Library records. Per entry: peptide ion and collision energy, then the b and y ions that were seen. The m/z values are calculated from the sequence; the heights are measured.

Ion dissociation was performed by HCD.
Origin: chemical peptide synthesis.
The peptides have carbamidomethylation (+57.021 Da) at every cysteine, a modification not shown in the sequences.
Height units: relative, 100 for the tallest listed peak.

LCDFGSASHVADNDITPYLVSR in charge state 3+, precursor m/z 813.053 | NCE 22
274.122 | 40 b2; 367.713 | 33 y6^2; 389.149 | 20 b3; 418.237 | 13 y7^2; 734.420 | 100 y6; 745.304 | 67 b14^2;
801.846 | 40 b15^2; 835.467 | 73 y7; 852.370 | 40 b16^2; 922.961 | 7 y17^2; 948.551 | 13 y8; 951.471 | 33 y18^2;
1025.005 | 20 y19^2; 1082.519 | 80 y20^2; 1162.534 | 7 y21^2

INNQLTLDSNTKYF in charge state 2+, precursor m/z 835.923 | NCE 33
166.086 | 13 y1; 228.134 | 100 b2; 329.150 | 58 y2; 342.177 | 54 b3; 457.245 | 55 y3; 470.236 | 81 b4;
558.292 | 23 y4; 583.320 | 27 b5; 672.335 | 11 y5; 684.367 | 10 b6; 759.367 | 35 y6; 874.394 | 40 y7;
912.479 | 5 b8; 987.478 | 41 y8; 1088.526 | 85 y9; 1113.553 | 4 b10; 1201.610 | 51 y10; 1214.601 | 4 b11;
1329.668 | 9 y11; 1443.711 | 22 y12; 1557.754 | 9 y13

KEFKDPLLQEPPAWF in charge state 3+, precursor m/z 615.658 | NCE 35
166.086 | 100 y1; 258.145 | 1 b2; 267.158 | 6 b4^2; 352.166 | 14 y2; 373.198 | 1 b6^2; 405.213 | 3 b3;
429.740 | 2 b7^2; 486.282 | 2 b8^2; 520.255 | 2 y4; 533.308 | 4 b4; 550.311 | 4 b9^2; 614.832 | 9 b10^2;
617.308 | 3 y5; 648.335 | 5 b5; 663.359 | 13 b11^2; 711.885 | 4 b12^2; 747.404 | 9 b13^2; 840.443 | 2 b14^2;
858.472 | 3 b7; 971.556 | 5 b8; 1099.615 | 4 b9; 1228.657 | 8 b10

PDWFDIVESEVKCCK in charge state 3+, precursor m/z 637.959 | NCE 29
147.113 | 8 y1; 213.087 | 63 b2; 298.138 | 4 y4^2; 307.143 | 8 y2; 347.672 | 10 y5^2; 399.166 | 23 b3;
455.710 | 19 y7^2; 467.174 | 23 y3; 520.231 | 13 y8^2; 546.235 | 8 b4; 569.765 | 23 y9^2; 595.269 | 23 y4;
626.307 | 21 y10^2; 661.262 | 33 b5; 683.821 | 44 y11^2; 694.337 | 21 y5; 757.355 | 77 y12^2; 774.346 | 29 b6;
823.380 | 12 y6; 850.395 | 100 y13^2; 873.414 | 12 b7; 907.908 | 94 y14^2; 910.412 | 42 y7; 1002.457 | 2 b8;
1039.455 | 40 y8; 1138.523 | 27 y9; 1251.607 | 4 y10; 1366.634 | 8 y11

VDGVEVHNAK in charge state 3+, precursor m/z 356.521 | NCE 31
147.113 | 19 y1; 215.103 | 19 b2; 218.150 | 10 y2; 235.130 | 8 y4^2; 272.124 | 32 b3; 284.664 | 6 y5^2;
332.193 | 58 y3; 349.185 | 10 y6^2; 398.719 | 13 y7^2; 427.230 | 16 y8^2; 469.252 | 79 y4; 484.743 | 7 y9^2;
568.320 | 58 y5; 697.363 | 100 y6; 796.431 | 7 y7

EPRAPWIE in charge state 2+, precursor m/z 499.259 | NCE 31
148.060 | 74 y1; 261.145 | 39 y2; 276.150 | 2 b5^2; 369.190 | 3 b6^2; 383.204 | 2 b3; 425.732 | 4 b7^2;
454.241 | 5 b4; 544.277 | 2 y4; 551.294 | 3 b5; 737.373 | 100 b6; 771.415 | 2 y6; 850.457 | 22 b7;
868.468 | 1 y7

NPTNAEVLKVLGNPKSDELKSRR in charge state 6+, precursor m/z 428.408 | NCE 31
175.119 | 28 y1; 209.630 | 6 y3^2; 212.103 | 18 b2; 220.482 | 25 y5^3; 273.677 | 27 y4^2; 313.151 | 15 b3;
330.219 | 31 y5^2; 330.849 | 5 y8^3; 331.220 | 2 y2; 373.547 | 4 y9^3; 394.741 | 36 y6^2; 405.898 | 82 y10^3;
418.252 | 7 y3; 427.194 | 11 b4; 443.913 | 10 y11^3; 452.254 | 7 y7^2; 462.920 | 46 y12^3; 495.770 | 100 y8^2;
498.231 | 14 b5; 500.614 | 85 y13^3; 533.637 | 62 y14^3; 546.347 | 2 y4; 559.817 | 39 y9^2; 576.336 | 48 y15^3;
608.344 | 74 y10^2; 614.030 | 10 y16^3; 627.273 | 4 b6; 647.053 | 3 y17^3; 665.365 | 7 y11^2; 690.067 | 2 y18^3;
693.876 | 54 y12^2; 713.746 | 2 y19^3; 750.418 | 40 y13^2; 788.474 | 3 y6; 799.952 | 28 y14^2; 864.000 | 4 y15^2